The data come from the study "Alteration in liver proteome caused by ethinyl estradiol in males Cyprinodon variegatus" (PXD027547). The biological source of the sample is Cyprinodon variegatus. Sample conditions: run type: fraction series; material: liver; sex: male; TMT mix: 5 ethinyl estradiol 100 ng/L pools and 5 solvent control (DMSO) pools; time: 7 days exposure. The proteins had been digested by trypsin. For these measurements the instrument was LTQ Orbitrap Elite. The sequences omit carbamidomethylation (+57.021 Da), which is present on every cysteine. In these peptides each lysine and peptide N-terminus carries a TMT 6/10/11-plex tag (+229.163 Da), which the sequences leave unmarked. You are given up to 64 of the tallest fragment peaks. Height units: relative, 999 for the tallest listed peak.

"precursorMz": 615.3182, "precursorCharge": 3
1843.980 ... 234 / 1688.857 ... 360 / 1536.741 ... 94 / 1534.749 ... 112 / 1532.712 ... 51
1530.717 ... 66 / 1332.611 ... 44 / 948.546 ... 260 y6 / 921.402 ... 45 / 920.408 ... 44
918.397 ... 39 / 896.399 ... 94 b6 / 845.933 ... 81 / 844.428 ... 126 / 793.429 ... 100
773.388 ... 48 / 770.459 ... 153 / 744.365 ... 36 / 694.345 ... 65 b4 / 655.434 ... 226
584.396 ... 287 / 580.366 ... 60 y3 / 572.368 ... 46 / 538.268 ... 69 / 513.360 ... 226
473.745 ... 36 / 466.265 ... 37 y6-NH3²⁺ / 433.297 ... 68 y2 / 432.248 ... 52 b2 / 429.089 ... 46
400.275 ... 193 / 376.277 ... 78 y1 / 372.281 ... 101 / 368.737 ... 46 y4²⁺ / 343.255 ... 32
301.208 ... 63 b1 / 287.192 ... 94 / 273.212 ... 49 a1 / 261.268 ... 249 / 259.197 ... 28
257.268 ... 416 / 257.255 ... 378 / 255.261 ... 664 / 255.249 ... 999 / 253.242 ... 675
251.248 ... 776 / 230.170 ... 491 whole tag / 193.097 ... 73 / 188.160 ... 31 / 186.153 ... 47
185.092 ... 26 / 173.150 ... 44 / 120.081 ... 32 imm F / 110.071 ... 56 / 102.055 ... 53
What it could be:
* AMFDSDPDRFGK (confidence 90%)
Mods: only the fixed ones
Calculated mass: 1842.9340 Da
Precursor mass error: -0.7 ppm
Matched intensity: 16%
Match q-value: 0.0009
Source protein: Glucose-6-phosphate isomerase (A0A3Q2G2P3)
Residues: 27-38
Protein's organism: Cyprinodon variegatus
Precursor neutral mass: 1842.933 Da
Order taken from the database: F3-D4, S5-D6, P7-D8